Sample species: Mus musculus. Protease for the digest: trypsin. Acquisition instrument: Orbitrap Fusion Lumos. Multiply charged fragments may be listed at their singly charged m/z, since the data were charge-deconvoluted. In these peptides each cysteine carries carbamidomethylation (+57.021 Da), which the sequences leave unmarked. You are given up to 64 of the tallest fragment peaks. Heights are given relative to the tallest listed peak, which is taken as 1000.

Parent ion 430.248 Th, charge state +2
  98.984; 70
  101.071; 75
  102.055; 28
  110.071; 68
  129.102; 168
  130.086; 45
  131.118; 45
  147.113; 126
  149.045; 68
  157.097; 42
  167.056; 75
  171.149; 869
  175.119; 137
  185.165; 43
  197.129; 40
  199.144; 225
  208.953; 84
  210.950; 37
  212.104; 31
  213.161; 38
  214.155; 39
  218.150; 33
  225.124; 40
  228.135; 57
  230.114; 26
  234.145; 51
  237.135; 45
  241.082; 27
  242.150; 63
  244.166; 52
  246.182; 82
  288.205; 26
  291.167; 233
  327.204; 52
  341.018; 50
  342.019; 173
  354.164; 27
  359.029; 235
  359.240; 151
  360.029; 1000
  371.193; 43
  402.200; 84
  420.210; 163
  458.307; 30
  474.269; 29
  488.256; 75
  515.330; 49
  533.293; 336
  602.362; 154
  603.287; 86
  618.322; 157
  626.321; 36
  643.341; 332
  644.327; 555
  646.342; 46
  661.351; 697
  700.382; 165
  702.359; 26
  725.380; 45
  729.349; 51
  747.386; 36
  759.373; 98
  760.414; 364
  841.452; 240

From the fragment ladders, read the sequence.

With m/z 430.248 and charge 2+, the precursor has a neutral mass of 858.481 Da.

y ladder (C-terminus first), start = water + proton (19.018):
y1 147.113: +128.095 = K
y2 234.145: +87.032 = S
y3 291.167: +57.022 = G
y4 420.210: +129.043 = E
y5 533.293: +113.083 = L/I
y6 661.351: +128.058 = Q
y7 760.414: +99.063 = V
What remains between the final y ion and the whole peptide (MH+)? 99.07 = V

From a start of one proton (1.007), the b ions read from the N-terminal end:
b2 199.144: +198.137 = possibly V + V
b3 327.204: +128.060 = Q

The spectrum is assigned to VVQLEGSK, calculated mass 858.481 Da. The mass differences alone cannot distinguish L from I.

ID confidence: 99%
Explained peaks: {"y1": 147.113, "y2": 234.145, "y3": 291.167, "y4": 420.210, "y5": 533.293, "y6": 661.351, "y7": 760.414, "b2": 199.144, "b3": 327.204, "y1-H2O": 129.102, "y1-NH3": 130.086, "y4-H2O": 402.200, "y6-H2O": 643.341, "y6-NH3": 644.327, "a2": 171.149, "QL-CO internal": 214.155, "VQ internal": 228.135, "QL internal": 242.150, "QLE internal": 371.193, "Q immonium": 101.071, "E immonium": 102.055}